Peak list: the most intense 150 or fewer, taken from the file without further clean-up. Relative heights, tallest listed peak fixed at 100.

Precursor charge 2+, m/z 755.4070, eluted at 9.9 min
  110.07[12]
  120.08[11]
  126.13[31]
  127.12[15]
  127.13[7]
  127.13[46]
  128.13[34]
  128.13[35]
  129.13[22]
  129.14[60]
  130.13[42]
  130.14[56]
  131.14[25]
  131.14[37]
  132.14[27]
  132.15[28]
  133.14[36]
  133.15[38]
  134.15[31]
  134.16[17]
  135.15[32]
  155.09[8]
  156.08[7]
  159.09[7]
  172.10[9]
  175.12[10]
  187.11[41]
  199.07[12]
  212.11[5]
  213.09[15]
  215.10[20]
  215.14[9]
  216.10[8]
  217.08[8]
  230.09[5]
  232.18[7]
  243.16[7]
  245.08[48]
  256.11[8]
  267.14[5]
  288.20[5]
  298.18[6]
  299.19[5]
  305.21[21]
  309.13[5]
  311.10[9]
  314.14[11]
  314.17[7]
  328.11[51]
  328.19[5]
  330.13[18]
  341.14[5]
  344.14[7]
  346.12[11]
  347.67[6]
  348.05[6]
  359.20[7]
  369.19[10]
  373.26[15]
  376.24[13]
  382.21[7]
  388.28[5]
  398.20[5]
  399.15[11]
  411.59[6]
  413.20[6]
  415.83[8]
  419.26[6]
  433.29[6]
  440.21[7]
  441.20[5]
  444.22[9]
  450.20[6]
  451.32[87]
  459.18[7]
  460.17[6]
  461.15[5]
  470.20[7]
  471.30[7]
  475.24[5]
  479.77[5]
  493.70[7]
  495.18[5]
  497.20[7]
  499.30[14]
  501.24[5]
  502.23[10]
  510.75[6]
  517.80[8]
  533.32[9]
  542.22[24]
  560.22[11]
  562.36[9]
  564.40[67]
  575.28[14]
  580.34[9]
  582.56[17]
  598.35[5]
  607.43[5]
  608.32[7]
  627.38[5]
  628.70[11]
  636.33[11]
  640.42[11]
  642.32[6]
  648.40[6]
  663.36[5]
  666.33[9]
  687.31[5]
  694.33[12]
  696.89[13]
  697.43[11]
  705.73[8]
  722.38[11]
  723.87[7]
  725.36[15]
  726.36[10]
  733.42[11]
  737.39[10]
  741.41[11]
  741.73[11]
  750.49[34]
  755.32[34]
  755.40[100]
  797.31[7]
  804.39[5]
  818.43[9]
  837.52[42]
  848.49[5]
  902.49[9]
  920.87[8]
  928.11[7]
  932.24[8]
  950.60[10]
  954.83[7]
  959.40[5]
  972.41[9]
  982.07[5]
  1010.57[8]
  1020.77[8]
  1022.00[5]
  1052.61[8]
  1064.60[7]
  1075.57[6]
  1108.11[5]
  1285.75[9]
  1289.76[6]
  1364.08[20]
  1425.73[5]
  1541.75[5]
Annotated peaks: y1+ +K(tmtpro) at 451.32 | y2+ +I at 564.40 | y3+ +W at 750.49 | y4+ +S at 837.52 | y5+ +I at 950.60 | b2+ +DV at 215.10 | b3+ +D at 330.13 | b4+ +E at 459.18 | b5+ +T at 560.22 | b5-H2O+ at 542.22 | a2+ at 187.11 | precursor++ at 755.40 | internal DET-H2O at 328.11 | internal VDE at 344.14 | internal DET at 346.12 | imm(W) at 159.09 | tag ion at 305.21 | reporter ion at 126.13 | reporter ion at 127.12 | reporter ion at 127.13 | reporter ion at 127.13 | reporter ion at 128.13 | reporter ion at 128.13 | reporter ion at 129.13 | reporter ion at 129.14 | reporter ion at 130.13 | reporter ion at 130.14 | reporter ion at 131.14 | reporter ion at 131.14 | reporter ion at 132.14 | reporter ion at 132.15 | reporter ion at 133.14 | reporter ion at 133.15 | reporter ion at 134.15 | reporter ion at 134.16 | reporter ion at 135.15
Sequences that fit:
  DVDETISWIK(tmtpro) (near certain, 99%)
Mass error: -3.5 ppm; Explained intensity: 55%; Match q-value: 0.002; Order not fixed by the main ion series: D1-V2

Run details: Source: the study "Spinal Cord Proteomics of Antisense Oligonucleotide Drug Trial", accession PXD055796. The origin of the sample is Homo sapiens. Experimental condition: run type: fraction series; material: spinal cord tissue; extract: high-pH reversed-phase peptide fraction; fraction: 56. Peptides were produced with trypsin as the protease. MS2 spectra: HCD, acquired on Orbitrap Astral.